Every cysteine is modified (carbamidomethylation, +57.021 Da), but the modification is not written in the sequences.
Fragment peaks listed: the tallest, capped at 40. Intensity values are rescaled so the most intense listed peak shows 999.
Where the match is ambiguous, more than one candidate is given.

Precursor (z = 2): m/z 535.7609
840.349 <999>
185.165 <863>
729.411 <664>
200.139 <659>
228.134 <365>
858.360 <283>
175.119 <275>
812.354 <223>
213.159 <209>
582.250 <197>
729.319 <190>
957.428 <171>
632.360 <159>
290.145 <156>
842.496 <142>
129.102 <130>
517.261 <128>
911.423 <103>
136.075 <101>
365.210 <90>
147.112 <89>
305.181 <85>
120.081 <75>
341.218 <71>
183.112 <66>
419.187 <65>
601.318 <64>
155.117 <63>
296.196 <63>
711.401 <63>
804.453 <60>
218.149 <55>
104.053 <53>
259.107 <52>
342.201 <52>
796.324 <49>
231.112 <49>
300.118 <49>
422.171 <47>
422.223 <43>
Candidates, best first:
* LVT(fo)FYEDR, probability 90%
PTMs: formylation on T3
Precursor mass error: -0.7 ppm
Share of listed intensity explained: 50%
Protein match: Ketimine reductase mu-crystallin (CRYM, Q14894)
Species: Homo sapiens
Measured neutral mass: 1069.507 Da
Fragment annotation:
F immonium 120.081
Y immonium 136.075
y1 175.119
a2 185.165
b2 213.159
y2 290.145
b3 342.201
y3 419.187
y4 582.250
y5 729.319
y6-H2O 840.349
y6 858.360
y7 957.428

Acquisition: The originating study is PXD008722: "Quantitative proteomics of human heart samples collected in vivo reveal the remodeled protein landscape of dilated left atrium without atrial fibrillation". The sample is from Homo sapiens. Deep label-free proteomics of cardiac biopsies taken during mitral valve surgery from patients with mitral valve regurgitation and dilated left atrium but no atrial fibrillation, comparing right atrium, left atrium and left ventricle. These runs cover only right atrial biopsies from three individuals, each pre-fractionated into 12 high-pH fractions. Sample details: material: right atrium biopsy; clinical group: mitral valve regurgitation; fraction: 12. Digestion protease: trypsin. These are HCD spectra acquired on Q Exactive.